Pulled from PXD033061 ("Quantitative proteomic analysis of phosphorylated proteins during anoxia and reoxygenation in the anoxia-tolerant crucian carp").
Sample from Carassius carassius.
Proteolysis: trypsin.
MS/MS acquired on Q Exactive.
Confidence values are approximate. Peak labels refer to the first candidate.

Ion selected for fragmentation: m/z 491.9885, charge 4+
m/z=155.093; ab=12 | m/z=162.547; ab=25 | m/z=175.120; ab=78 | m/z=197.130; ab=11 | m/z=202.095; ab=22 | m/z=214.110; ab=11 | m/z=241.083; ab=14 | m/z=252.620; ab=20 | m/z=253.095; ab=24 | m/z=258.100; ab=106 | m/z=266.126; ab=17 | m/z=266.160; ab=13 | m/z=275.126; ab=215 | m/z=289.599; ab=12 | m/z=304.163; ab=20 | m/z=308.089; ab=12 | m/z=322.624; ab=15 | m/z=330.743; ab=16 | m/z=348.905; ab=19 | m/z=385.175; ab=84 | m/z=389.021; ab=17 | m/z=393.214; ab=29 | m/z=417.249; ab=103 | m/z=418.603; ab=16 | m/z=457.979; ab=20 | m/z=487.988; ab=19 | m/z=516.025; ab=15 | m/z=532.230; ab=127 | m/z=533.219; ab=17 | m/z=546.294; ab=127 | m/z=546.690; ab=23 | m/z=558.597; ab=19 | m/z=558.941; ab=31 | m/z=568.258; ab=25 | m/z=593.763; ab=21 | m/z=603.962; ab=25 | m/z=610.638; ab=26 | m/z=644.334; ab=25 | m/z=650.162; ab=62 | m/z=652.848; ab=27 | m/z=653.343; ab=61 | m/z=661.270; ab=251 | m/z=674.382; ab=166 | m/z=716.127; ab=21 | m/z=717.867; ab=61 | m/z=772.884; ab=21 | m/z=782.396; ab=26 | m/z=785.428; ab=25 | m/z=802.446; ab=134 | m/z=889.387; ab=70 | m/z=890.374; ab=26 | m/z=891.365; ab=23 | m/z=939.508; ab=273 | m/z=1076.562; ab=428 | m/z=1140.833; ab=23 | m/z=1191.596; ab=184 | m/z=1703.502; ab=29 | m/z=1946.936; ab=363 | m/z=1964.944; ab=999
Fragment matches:
- 175.120: y1 +R
- 304.163: y2 +E
- 417.249: y3 +I
- 546.294: y4 +E
- 674.382: y5 +K
- 802.446: y6 +Q
- 939.508: y7 +H
- 1076.562: y8 +H
- 1191.596: y9 +D
- 652.848: y10 2+ +I
- 275.126: b2 +HH
- 202.095: b3 2+ +Q
- 532.230: b4 +E
- 661.270: b5 +E
- 889.387: b7 +ID
- 785.428: y6-NH3
- 393.214: y6-NH3 2+
- 644.334: y10-NH3 2+
- 772.884: y12-H2O 2+
- 385.175: b3-H2O
- 258.100: b4-NH3 2+
- 322.624: b5-NH3 2+
- 1964.944: p
- 253.095: internal DH
- 266.126: internal HQ
Leading candidate: HHQEEIDHHQKEIER - secure, 99%
PTMs: none
Elemental formula: C82H125N29O28
Calculated monoisotopic mass: 1963.9249 Da
Mass error: +0.0 ppm
Intensity explained: 76%
Backbone bonds with an ion: 13 of 14
Protein match: ATPase inhibitor, mitochondrial (LOC113095770, A0A6P6P837)
Protein positions: 74-88